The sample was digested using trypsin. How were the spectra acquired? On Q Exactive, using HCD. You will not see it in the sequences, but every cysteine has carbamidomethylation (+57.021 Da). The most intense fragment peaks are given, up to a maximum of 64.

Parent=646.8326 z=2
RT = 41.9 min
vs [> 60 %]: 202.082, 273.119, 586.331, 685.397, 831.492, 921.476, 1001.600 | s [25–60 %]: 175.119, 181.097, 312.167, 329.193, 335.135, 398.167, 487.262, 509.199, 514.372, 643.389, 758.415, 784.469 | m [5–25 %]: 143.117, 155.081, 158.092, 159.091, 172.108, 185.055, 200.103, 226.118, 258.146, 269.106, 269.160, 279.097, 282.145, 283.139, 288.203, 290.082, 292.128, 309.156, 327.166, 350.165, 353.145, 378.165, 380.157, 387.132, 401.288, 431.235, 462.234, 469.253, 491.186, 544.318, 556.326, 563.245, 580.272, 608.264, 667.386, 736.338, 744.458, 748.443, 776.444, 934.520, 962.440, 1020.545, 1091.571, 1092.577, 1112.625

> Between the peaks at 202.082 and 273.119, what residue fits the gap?
For a gap of 71.037, the match is alanine (A), with residue mass 71.037.

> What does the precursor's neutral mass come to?
M = (m/z − 1.00728) × 2 = 1291.651 Da.

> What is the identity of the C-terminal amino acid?
R = arginine.

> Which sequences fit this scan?
SNAVYDVIAQGR
Estimated probability: 99%
Alternative assignments: nothing close

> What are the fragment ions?
158.092 is y1-NH3, 175.119 is y1, 185.055 is b2-NH3, 202.082 is b2, 273.119 is b3, 378.165 is internal VYD, 431.235 is y4, 544.318 is y5, 643.389 is y6, 758.415 is y7, 921.476 is y8, 1020.545 is y9

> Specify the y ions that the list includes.
y1, y4, y5, y6, y7, y8 and y9.

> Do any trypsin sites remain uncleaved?
None present.